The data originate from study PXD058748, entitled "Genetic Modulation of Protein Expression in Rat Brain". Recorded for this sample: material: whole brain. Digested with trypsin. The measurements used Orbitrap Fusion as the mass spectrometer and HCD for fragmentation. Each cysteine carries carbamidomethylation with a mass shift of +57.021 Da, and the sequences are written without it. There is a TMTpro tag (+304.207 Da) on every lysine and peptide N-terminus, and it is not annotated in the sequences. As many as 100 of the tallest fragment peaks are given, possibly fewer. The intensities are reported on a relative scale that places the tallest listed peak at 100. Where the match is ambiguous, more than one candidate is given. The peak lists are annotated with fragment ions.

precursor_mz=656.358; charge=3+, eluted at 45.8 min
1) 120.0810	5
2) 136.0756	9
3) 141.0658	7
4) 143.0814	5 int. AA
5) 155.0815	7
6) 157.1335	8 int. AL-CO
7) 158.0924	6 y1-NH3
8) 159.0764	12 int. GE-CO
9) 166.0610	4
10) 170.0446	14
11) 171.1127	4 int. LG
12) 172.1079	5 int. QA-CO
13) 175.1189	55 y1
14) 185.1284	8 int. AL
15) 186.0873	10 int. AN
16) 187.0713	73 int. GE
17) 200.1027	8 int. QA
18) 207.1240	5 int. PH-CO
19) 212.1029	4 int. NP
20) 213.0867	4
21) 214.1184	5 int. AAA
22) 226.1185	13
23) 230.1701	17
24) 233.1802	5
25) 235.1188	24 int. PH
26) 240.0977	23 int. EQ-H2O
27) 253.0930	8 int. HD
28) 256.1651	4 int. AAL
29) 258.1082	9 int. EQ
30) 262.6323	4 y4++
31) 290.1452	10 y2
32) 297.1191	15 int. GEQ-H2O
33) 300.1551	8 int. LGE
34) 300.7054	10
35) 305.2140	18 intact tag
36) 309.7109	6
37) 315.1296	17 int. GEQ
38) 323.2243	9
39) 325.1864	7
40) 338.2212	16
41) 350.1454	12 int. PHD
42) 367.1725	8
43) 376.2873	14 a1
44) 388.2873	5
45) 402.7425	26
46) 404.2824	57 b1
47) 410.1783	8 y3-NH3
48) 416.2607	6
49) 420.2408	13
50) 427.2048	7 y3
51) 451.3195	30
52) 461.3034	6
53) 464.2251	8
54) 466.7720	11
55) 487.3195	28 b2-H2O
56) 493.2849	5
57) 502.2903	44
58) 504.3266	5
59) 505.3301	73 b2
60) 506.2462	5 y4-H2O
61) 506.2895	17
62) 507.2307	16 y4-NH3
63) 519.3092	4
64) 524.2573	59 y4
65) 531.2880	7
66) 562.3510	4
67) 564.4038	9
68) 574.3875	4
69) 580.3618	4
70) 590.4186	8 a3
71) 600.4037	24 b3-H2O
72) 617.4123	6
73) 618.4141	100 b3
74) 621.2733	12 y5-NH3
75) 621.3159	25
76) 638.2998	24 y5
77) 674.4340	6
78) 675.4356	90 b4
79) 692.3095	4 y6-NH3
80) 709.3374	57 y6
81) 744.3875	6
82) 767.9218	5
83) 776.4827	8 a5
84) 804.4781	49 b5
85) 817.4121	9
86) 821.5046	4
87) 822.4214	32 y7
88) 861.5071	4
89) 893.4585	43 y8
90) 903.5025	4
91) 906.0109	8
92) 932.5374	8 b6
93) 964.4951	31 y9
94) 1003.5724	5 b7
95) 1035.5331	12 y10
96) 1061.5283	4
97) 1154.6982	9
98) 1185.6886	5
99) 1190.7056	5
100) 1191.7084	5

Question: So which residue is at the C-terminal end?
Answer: Arginine, written R.

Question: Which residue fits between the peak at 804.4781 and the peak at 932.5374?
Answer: Gap 128.0593: glutamine (Q), residue mass 128.0586.

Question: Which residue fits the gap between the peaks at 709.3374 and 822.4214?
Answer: A gap of 113.0840 fits leucine or isoleucine (L/I), residue mass 113.0841.

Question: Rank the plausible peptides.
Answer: VTLGEQAAALANPHDR
Match confidence: 99%